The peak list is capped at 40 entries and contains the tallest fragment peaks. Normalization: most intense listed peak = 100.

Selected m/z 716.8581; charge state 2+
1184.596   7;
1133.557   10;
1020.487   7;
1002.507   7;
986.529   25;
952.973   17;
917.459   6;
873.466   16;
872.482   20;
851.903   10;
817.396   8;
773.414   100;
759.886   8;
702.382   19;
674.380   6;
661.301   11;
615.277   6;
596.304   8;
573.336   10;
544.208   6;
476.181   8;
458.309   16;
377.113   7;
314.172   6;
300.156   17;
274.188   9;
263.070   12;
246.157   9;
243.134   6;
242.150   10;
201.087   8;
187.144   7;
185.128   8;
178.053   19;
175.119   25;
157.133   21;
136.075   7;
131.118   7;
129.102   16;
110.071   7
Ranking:
#1 ALDM[Oxidation]NVAEDAIVR (confidence 0.99)
PTMs: oxidation on M4; Monoisotopic mass: 1431.7028 Da; Intensity explained: 63%; Measured neutral mass: 1431.702 Da
Fragment matches: a(2) 157.13 | y(1) 175.12 | b(2) 185.13 | int AE 201.09 | int DM[Oxidation] 263.07 | y(2) 274.19 | b(3) 300.16 | int DM[Oxidation]N 377.11 | y(4) 458.31 | int DM[Oxidation]NV 476.18 | b(5)-NH3 544.21 | y(5) 573.34 | b(6)-CH4SO 596.30 | y(6) 702.38 | y(7) 773.41 | y(8) 872.48 | y(9) 986.53 | y(10) 1133.56 | y(11)-CH4SO 1184.60

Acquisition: Cleaved with trypsin. Measured on Q Exactive HF.